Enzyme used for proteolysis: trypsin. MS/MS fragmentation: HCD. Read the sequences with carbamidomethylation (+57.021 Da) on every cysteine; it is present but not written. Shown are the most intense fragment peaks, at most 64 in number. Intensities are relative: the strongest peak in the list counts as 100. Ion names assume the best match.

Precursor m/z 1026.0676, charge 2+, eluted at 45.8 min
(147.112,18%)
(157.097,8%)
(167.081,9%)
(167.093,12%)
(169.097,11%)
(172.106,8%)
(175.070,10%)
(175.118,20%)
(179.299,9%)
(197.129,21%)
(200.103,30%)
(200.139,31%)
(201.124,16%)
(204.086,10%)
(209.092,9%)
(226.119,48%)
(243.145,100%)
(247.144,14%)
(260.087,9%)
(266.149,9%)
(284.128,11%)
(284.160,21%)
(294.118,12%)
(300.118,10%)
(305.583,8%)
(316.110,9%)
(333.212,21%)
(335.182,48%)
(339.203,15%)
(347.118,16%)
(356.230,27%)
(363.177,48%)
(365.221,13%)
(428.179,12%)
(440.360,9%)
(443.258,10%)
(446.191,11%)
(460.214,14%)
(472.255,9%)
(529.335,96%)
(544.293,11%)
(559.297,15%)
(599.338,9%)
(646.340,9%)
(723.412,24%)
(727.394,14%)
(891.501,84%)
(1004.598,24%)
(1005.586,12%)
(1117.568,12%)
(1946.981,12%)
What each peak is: 147.112 (y(1) +K) | 333.212 (y(3) +SV) | 529.335 (y(5) +PV) | 723.412 (y(7) +GH) | 891.501 (y(9) +PA) | 1004.598 (y(10) +I) | 243.145 (b(2) +AK[+43.0058]) | 356.230 (b(3) +L) | 443.258 (b(4) +S) | 226.119 (b(2)-17) | 339.203 (b(3)-17) | 169.097 (internal PA) | 175.070 (internal SS) | 197.129 (internal PV) | 201.124 (internal LS) | 247.144 (internal VF) | 260.087 (internal SGD) | 266.149 (internal PVS-18) | 284.160 (internal PVS) | 347.118 (internal SSGD) | 363.177 (internal PAGH) | 559.297 (internal PAGHPV)
Likeliest peptide: AK[+43.0058]LSSGDVFVIPAGHPVSVK, 0.40
Precursor neutral mass: 2050.121 Da